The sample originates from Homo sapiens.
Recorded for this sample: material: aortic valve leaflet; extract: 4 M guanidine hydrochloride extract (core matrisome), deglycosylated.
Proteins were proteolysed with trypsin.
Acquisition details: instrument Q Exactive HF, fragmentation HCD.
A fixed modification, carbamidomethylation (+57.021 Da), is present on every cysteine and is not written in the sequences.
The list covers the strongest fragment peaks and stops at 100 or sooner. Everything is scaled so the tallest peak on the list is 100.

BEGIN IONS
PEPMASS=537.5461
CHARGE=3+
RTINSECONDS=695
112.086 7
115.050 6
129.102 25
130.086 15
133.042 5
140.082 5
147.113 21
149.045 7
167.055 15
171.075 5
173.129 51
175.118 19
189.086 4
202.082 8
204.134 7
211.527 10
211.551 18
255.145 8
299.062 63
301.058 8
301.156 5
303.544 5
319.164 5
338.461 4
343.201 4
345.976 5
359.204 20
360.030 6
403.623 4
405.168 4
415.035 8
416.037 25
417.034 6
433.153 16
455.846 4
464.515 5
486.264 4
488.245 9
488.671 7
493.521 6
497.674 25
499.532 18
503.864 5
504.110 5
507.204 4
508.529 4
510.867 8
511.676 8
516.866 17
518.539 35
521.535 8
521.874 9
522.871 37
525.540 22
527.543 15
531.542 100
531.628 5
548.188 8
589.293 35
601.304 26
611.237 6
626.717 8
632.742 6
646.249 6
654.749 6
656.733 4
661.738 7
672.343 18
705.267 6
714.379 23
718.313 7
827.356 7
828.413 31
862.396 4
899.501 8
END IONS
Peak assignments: 112.086 imm. R-NH3, 115.050 b2, 175.118 y1, 202.082 b3, 255.145 y2-NH3, 359.204 y3, 488.245 y4, 499.532 y14^3+, 518.539 y15^3+, 531.542 prec-H2O^3+, 589.293 y5, 611.237 y11^2+, 654.749 y12^2+
Best match: GGSTSYGTGSETESPR with a calcium ion in place of two protons (+37.947 Da) (unlocalised)
P(correct): 75%